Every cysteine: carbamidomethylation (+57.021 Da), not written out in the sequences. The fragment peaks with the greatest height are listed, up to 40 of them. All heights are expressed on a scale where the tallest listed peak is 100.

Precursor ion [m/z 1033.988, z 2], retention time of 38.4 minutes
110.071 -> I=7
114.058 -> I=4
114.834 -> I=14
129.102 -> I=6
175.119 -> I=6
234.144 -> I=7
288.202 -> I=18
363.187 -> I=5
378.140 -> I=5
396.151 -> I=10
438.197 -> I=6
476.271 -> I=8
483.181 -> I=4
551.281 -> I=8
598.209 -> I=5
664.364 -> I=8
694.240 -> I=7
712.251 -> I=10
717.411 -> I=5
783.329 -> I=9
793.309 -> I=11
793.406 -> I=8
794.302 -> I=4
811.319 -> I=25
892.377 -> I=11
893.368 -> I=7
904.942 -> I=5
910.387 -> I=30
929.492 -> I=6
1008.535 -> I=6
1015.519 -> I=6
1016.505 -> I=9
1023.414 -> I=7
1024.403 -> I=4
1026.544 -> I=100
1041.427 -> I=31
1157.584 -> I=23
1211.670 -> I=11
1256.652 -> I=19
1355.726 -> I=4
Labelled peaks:
ion	m/z
Imm-H	110.07
y1-H2O	129.10
y2	234.14
y3	363.19
b3-H2O	378.14
b3	396.15
int PPDQ	438.20
y4	476.27
b4	483.18
int PPDQI	551.28
b5	598.21
int PPDQII	664.36
b6-H2O	694.24
b6	712.25
y6	717.41
a7	783.33
b7-H2O	793.31
b7	811.32
b8-H2O	892.38
b8-NH3	893.37
y16^2	904.94
b8	910.39
y8	929.49
y9-H2O	1008.54
b9-H2O	1023.41
b9-NH3	1024.40
y9	1026.54
b9	1041.43
y10	1157.58
y11	1256.65
y12	1355.73
Possible peptides:
#1 EEHSDNVVMPPDQIIESK | secure, 99%
Modifications: none
Formula: C87H139N23O33S
Calculated mass: 2065.9626 Da
Matched intensity: 83%
Backbone bonds with an ion: 13 of 17
Protein match: Titin (TTN, Q8WZ42)
Position in protein: 4026-4043
Observed mass: 2065.961 Da
Order not fixed by the main ion series: P11-D12, Q13-I14, S17-K18

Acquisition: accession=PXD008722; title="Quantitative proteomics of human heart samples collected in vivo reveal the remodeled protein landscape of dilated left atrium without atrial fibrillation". The sample is from Homo sapiens. Conditions of this sample: material: right atrium biopsy; clinical group: mitral valve regurgitation; fraction: 2. The peptides come from proteins digested with trypsin. Precursors were fragmented using HCD; instrument: Q Exactive.